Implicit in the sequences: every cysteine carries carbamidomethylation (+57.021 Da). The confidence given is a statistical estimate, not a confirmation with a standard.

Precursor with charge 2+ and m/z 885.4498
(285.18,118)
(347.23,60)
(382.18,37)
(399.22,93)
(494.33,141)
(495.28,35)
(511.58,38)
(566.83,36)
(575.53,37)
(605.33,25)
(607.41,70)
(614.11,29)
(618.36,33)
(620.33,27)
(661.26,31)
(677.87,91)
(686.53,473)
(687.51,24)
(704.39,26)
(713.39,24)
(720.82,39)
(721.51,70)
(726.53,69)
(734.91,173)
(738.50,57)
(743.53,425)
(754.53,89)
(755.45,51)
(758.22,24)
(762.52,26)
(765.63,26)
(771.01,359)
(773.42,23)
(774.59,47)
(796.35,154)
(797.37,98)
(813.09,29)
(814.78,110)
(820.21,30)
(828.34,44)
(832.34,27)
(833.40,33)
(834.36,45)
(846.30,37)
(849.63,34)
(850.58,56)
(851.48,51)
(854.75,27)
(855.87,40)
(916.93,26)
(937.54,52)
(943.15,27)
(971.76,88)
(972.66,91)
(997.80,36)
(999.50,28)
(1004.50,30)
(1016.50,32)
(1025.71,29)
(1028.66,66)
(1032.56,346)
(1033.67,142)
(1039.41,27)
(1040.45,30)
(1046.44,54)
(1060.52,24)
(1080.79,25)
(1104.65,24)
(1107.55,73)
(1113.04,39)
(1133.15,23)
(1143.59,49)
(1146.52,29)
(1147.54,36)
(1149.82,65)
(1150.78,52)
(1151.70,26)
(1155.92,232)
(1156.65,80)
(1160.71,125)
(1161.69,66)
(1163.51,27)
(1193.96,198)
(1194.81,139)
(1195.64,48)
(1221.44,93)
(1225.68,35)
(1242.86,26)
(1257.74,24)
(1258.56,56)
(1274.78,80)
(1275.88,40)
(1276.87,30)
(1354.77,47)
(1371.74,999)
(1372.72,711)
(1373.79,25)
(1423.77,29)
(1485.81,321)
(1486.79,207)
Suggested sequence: NGLNPNQYDFIFSLK, probability 99%
Chemical formula: C82H120N20O24
Bond coverage: 8 of 14
Protein: DUF1410 domain-containing protein (mhp446, Q600K9)
Position in protein: 1941-1955
Taxon: Mesomycoplasma hyopneumoniae
Observed mass: 1768.885 Da
Peak annotations: 285.18 -> b3 | 347.23 -> y3 | 382.18 -> b4-NH3 | 399.22 -> b4 | 494.33 -> y4 | 495.28 -> y4 isotope | 607.41 -> y5 | 686.53 -> y11++ | 738.50 -> b7 | 743.53 -> y12++ | 754.53 -> y6 | 755.45 -> y6 isotope | 999.50 -> b9-NH3 | 1016.50 -> b9 | 1032.56 -> y8 | 1033.67 -> y8 isotope | 1143.59 -> y9-NH3 | 1146.52 -> b10-NH3 | 1160.71 -> y9 | 1161.69 -> y9 isotope | 1163.51 -> b10 | 1257.74 -> y10-NH3 | 1258.56 -> b11-H2O | 1354.77 -> y11-NH3 | 1371.74 -> y11 | 1372.72 -> y11 isotope | 1423.77 -> b12 | 1485.81 -> y12 | 1486.79 -> y12 isotope

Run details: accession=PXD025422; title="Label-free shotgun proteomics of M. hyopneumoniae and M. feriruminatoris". The study covers Mesomycoplasma hyopneumoniae 232 and Mycoplasma feriruminatoris. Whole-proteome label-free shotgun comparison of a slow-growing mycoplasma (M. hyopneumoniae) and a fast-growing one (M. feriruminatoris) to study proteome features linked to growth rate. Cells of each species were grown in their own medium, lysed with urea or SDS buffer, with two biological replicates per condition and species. Sample details: strain: 232; material: cells; medium: Hayflick medium without glucose with 0.5% sodium pyruvate; time: 48 h growth. Digestion was done with trypsin. Peptides were fragmented with CID and the spectra were recorded on LTQ Orbitrap Velos. Fragments were measured at unit resolution, so match them within 0.5 m/z.